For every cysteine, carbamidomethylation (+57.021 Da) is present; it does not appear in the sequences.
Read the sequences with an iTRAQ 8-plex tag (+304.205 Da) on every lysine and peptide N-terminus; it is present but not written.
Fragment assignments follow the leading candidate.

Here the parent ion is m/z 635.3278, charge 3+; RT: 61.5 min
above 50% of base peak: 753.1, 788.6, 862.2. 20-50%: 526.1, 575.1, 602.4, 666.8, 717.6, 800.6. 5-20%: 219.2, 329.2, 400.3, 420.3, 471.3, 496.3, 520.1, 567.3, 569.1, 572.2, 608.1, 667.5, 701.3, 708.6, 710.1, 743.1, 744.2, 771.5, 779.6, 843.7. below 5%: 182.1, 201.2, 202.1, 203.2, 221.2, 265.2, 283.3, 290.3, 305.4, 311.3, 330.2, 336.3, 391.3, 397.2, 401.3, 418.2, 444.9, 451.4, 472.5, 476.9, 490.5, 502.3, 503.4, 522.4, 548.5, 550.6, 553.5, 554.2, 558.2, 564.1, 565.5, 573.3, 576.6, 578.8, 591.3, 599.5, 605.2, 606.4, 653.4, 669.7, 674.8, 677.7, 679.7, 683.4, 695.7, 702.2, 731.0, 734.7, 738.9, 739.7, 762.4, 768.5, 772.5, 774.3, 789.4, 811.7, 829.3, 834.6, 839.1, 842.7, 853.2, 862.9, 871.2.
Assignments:
y2 329.2
y3 400.3
y4 471.3
y5 572.2
y6 701.3
y10^2+ 743.1
b1 420.3
b4 771.5
b5^2+ 602.4
b6^2+ 666.8
b7^2+ 717.6
b8^2+ 753.1
b9^2+ 788.6
b10^2+ 862.2
y3 13C 401.3
y5 13C 573.3
y6 13C 702.2
b4 13C 772.5
Likeliest peptide: DFGFKETAAM(+15.99)Y
Conf.: secure, 99%
Chemical formula: C73[13C]14H130N18[15N]2O25S
Source protein: von Willebrand factor A domain-containing protein 5A (Vwa5al1, D4A1U8)
Observed mass: 1902.962 Da
Cleavage: one end was not made by the enzyme
Order not fixed by the main ion series: F2-F4

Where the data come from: Species sampled: Rattus rattus. Sample conditions: material: INS-1E insulinoma cells; strain: INS-1E. Protease for the digest: trypsin. Spectra were acquired by CID fragmentation; the instrument was LTQ Orbitrap Velos. Fragment masses are of low resolution, good to about 0.5 m/z.